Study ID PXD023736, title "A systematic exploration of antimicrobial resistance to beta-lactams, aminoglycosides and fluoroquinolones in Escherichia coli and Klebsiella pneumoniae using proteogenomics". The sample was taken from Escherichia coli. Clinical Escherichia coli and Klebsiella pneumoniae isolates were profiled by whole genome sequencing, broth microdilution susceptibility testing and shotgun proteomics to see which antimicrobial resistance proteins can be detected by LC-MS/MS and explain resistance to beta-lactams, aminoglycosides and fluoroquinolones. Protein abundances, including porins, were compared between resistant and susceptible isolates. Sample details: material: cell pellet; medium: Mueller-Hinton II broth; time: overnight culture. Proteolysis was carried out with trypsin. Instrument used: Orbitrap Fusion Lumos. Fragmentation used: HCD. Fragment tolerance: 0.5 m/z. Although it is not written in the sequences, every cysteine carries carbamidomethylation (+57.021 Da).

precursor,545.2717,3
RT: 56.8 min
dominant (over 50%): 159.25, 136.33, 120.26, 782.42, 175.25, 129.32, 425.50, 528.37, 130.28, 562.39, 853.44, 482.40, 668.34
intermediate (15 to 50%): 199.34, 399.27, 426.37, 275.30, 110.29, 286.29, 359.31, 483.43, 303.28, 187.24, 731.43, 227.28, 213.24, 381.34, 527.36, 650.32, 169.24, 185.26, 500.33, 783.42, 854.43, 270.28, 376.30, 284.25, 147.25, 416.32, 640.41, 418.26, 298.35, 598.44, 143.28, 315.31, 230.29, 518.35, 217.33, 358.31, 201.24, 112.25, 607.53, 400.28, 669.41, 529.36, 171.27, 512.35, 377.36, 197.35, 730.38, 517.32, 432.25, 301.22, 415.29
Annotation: 147.25: y1, 376.30: y3, 562.39: y4, 782.42: y6, 853.44: y7, 270.28: b3, 668.34: b6, 230.29: y2-H2O, 650.32: b6-H2O, 171.27: a2, 640.41: a6, 159.25: imm W, 669.41: b6 13C, 783.42: y6 13C, 854.43: y7 13C
Best candidate: TPAPDWLAGYWQTK
Certainty: confident, 99%
Elemental formula: C78H108N18O21
Monoisotopic mass: 1632.7936 Da
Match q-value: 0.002
Species: Escherichia coli
Neutral mass: 1632.793 Da